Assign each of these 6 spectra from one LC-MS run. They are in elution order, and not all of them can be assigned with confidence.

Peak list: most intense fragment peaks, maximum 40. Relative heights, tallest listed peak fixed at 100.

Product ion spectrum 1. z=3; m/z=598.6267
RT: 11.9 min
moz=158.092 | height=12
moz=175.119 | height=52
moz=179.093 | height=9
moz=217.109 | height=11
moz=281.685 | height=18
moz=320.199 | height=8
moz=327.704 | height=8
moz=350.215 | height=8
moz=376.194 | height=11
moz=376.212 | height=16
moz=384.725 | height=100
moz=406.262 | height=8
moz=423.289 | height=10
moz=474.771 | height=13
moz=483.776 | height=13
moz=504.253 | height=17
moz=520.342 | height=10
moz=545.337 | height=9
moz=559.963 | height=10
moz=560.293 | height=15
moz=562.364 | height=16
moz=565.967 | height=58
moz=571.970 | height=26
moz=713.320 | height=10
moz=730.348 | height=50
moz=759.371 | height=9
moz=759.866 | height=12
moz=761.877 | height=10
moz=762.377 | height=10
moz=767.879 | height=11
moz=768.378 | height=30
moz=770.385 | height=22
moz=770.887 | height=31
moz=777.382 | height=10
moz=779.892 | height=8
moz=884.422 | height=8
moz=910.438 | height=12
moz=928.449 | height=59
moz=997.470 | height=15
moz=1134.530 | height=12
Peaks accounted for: none made
First choice: no reliable match

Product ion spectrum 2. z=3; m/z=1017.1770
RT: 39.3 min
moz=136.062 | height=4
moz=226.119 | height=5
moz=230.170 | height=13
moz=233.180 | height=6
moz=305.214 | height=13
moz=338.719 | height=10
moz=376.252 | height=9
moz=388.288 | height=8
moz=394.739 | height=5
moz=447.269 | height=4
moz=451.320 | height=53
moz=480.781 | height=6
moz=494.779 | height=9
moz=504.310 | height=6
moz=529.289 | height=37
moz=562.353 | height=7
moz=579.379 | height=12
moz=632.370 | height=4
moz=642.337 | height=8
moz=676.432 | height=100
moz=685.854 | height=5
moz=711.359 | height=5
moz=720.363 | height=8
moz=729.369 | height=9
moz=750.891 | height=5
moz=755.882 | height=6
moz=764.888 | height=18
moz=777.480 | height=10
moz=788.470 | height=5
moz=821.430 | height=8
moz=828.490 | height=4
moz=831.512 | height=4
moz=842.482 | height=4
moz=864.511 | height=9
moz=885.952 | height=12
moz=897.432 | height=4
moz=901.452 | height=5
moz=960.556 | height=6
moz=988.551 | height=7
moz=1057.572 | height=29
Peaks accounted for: 451.32 -> y1 +K(tmtpro), 579.38 -> y2 +Q, 676.43 -> y3 +P, 338.72 -> y3++, 777.48 -> y4 +T, 864.51 -> y5 +S, 376.25 -> b1 +(tmtpro)-A, 504.31 -> b2 +Q, 632.37 -> b3 +Q, 788.47 -> b4 +R, 394.74 -> b4++, 988.55 -> b6 +AE, 494.78 -> b6++, 562.35 -> y2-NH3, 842.48 -> b5-NH3, 1057.57 -> b7-H3PO4, 529.29 -> b7-H3PO4++, 642.34 -> b9-H3PO4++, 821.43 -> b13-H3PO4++, 885.95 -> b14-H3PO4++, 960.56 -> a6, 226.12 -> internal PQ, 305.21 -> cleaved tag
First choice: (tmtpro)-AQQRAES(ph)PETSAVESTQSTPQK(tmtpro) as its M+1 isotope (0.99)
Modified residues: a TMTpro tag on the N-terminus, phosphorylation on S7 and a TMTpro tag on K22; Calculated monoisotopic mass: 3047.5058 Da

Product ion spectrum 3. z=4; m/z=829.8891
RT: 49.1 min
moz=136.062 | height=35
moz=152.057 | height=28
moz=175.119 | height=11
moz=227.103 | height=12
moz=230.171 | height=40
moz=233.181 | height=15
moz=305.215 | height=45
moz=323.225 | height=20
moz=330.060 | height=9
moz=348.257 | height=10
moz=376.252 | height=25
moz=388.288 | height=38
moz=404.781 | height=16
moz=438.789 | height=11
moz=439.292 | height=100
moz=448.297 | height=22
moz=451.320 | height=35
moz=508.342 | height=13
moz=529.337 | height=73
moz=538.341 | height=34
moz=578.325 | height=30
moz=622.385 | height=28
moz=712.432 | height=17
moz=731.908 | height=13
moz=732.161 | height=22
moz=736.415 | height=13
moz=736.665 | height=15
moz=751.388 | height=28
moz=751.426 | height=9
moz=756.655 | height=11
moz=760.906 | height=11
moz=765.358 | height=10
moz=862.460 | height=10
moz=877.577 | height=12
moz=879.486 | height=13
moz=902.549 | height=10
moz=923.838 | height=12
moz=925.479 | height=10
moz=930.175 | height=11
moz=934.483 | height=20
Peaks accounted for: 451.32 -> y1 +K(tmtpro), 508.34 -> y2 +G, 622.39 -> y4 +GG, 751.43 -> y5 +E, 879.49 -> y6 +Q, 376.25 -> b1 +(tmtpro)-A, 404.78 -> b2++ +K(tmtpro), 862.46 -> y6-NH3, 751.39 -> y12-H3PO4++, 877.58 -> b3-H3PO4, 439.29 -> b3-H3PO4++, 578.33 -> b5-H3PO4++, 348.26 -> a1, 305.22 -> cleaved tag
First choice: (tmtpro)-AK(tmtpro)S(ph)PT(ph)PSLS(ph)PARNS(ph)DQEGGGK(tmtpro) (0.60); else (tmtpro)-AK(tmtpro)S(ph)PTPS(ph)LS(ph)PARNS(ph)DQEGGGK(tmtpro) (0.20); else (tmtpro)-AK(tmtpro)S(ph)PT(ph)PS(ph)LSPARNS(ph)DQEGGGK(tmtpro) (0.10); else (tmtpro)-AK(tmtpro)S(ph)PT(ph)PS(ph)LS(ph)PARNSDQEGGGK(tmtpro) (0.05)

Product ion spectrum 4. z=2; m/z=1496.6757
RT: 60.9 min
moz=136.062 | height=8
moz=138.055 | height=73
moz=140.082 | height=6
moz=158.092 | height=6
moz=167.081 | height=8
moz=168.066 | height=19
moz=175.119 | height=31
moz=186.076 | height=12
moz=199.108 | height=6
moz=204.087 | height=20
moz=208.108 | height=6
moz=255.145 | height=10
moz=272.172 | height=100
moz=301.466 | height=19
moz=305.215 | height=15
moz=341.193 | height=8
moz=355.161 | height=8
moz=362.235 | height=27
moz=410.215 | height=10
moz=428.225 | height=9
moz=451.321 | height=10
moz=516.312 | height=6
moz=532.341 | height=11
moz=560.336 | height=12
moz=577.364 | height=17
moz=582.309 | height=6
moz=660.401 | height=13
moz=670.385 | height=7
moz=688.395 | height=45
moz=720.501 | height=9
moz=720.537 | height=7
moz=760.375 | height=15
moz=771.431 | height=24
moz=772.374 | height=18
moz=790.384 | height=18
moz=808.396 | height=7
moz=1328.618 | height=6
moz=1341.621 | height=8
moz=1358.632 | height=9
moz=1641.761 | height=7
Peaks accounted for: 175.12 -> y1 +R, 272.17 -> y2 +P, 362.24 -> b1 +[+304.2071]-G, 560.34 -> b3 +PT, 688.40 -> b4 +Q, 158.09 -> y1-NH3, 255.15 -> y2-NH3, 341.19 -> y3-H3PO4, 428.23 -> y4-H3PO4, 790.38 -> y7-H3PO4, 1358.63 -> y12-H3PO4, 670.39 -> b4-H2O, 771.43 -> b5-CH4SO, 532.34 -> a3, 660.40 -> a4, 199.11 -> internal PT, 355.16 -> internal QPE, 305.22 -> cleaved tag
First choice: [+304.2071]-GPTQM[+15.9949]PC[+58.0055]NSLQPEQVDSFQSS[+79.9663]PR as its M+1 isotope (0.90)

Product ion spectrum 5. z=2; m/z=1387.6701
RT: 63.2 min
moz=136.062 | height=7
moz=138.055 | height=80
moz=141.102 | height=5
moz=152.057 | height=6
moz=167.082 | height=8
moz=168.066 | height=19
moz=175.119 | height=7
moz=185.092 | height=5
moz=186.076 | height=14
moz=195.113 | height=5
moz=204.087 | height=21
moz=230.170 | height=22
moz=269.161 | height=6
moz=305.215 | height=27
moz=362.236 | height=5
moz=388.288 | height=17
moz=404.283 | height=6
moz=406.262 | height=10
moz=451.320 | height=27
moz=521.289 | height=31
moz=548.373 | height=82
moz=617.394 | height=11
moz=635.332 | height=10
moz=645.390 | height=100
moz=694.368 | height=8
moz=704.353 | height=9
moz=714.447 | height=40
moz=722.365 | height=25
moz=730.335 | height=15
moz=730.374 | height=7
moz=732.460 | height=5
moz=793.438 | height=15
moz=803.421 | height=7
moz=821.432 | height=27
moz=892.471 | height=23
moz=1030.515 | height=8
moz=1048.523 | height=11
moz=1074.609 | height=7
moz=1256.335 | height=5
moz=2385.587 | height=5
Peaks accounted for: 451.32 -> y1 +K(tmtpro), 548.37 -> y2 +P, 406.26 -> b1 +(tmtpro)-T, 521.29 -> b2 +D, 635.33 -> b3 +N, 722.37 -> b4 +S, 821.43 -> b5 +V, 892.47 -> b6 +A, 617.39 -> y3-H3PO4, 714.45 -> y4-H3PO4, 1074.61 -> y8-H3PO4, 704.35 -> b4-H2O, 803.42 -> b5-H2O, 1048.52 -> b8-H3PO4, 694.37 -> a4, 793.44 -> a5, 167.08 -> internal PS-H2O, 185.09 -> internal PS, 305.22 -> cleaved tag
First choice: (tmtpro)-TDNSVASS(ph)PSSAISTATPS(ph)PK(tmtpro) as its M+1 isotope (0.50); else (tmtpro)-TDNSVAS(ph)SPSSAISTATPS(ph)PK(tmtpro) as its M+1 isotope (0.30); else (tmtpro)-TDNSVASSPSS(ph)AISTATPS(ph)PK(tmtpro) as its M+1 isotope (0.05); else (tmtpro)-TDNSVASSPS(ph)SAISTATPS(ph)PK(tmtpro) as its M+1 isotope (0.05)

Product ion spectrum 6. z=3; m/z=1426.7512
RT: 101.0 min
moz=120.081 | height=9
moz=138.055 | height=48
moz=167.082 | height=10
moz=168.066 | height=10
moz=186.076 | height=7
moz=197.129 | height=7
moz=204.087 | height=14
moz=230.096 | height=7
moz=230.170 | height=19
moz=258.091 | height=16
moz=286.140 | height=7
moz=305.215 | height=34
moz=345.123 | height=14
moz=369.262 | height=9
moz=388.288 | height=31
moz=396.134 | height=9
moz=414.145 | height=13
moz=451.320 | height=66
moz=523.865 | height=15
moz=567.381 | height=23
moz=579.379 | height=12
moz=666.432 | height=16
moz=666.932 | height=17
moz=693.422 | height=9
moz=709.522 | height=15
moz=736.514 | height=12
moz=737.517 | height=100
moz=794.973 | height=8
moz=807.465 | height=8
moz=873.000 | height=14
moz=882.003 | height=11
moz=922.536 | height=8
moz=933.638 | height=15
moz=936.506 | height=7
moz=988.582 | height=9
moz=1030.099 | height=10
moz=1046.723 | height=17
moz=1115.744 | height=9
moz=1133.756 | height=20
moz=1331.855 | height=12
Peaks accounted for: 451.32 -> y1 +K[+304.2071], 579.38 -> y2 +Q, 693.42 -> y3 +N, 807.47 -> y4 +N, 936.51 -> y5 +E, 737.52 -> b1 +[+304.2071]-K[+304.2071], 369.26 -> b1++, 933.64 -> b3 +PV, 1046.72 -> b4 +L, 523.87 -> b4++, 1133.76 -> b5 +S, 567.38 -> b5++, 1331.86 -> b7 +PT, 666.43 -> b7++, 988.58 -> b13++, 1115.74 -> b5-H2O, 1030.10 -> b14-H3PO4++, 709.52 -> a1, 197.13 -> internal PV, 286.14 -> internal SPT, 305.22 -> cleaved tag, 666.93 -> b7++ M+1
First choice: [+304.2071]-K[+304.2071]PVLSPTPC[+58.0055]SSVIT[+79.9663]IGDLVLDSDEEENNQK[+304.2071] (0.35); else [+304.2071]-K[+304.2071]PVLSPTPC[+58.0055]SS[+79.9663]VITIGDLVLDSDEEENNQK[+304.2071] (0.20); else [+304.2071]-K[+304.2071]PVLSPTPC[+58.0055]S[+79.9663]SVITIGDLVLDSDEEENNQK[+304.2071] (0.20); else [+304.2071]-K[+304.2071]PVLSPTPC[+58.0055]SSVITIGDLVLDS[+79.9663]DEEENNQK[+304.2071] (0.15)

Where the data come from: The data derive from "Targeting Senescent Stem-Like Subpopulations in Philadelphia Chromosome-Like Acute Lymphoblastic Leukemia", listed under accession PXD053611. The sample was obtained from Mus musculus. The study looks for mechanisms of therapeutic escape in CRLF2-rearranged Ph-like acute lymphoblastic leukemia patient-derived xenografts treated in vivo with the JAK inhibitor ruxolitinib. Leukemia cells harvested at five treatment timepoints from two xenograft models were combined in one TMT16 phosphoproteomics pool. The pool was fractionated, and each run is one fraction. The digesting enzyme was trypsin. Precursors were fragmented using HCD; instrument: Q Exactive HF.